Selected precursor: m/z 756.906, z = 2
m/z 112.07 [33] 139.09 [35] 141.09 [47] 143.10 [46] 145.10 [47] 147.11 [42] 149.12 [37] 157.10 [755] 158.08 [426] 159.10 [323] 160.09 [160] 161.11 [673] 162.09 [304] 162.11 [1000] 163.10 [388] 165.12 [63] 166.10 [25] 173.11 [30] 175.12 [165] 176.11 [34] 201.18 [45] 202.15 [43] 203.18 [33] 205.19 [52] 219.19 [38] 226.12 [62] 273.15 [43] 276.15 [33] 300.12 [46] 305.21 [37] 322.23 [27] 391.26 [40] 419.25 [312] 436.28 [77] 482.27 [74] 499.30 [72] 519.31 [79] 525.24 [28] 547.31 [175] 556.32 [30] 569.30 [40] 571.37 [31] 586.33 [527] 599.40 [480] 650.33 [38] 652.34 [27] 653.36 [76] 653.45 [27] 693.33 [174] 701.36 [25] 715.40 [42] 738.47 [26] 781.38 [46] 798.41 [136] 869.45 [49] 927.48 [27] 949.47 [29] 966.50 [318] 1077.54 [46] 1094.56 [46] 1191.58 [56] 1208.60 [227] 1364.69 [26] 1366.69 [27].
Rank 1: [iTRAQ8plex]-NQPAPDSPQVR
Confidence in the match: confident
Mods: an iTRAQ 8-plex tag on the N-terminus; Elemental formula: C57[13C]7H105N20[15N]O21; Intensity explained: 26%; Bonds covered: 8 of 10; Protein match: Uncharacterized protein (PHATRDRAFT_44297, B7FTL9); Species: Phaeodactylum tricornutum; Measured neutral mass: 1511.797 Da
Peak identities: 175.12 y1; 300.12 internal PDS; 305.21 cleaved tag; 391.26 a1; 419.25 b1; 482.27 y4-17; 499.30 y4; 547.31 b2; 569.30 y5-17; 586.33 y5; 701.36 y6; 715.40 b4; 781.38 y7-17; 798.41 y7; 869.45 y8; 927.48 b6; 949.47 y9-17; 966.50 y9; 1077.54 y10-17; 1094.56 y10

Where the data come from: In terms of species, the sample is from Phaeodactylum tricornutum. The sample: material: cells. Enzymatic digestion was performed using trypsin. MS/MS acquired on LTQ Orbitrap Velos.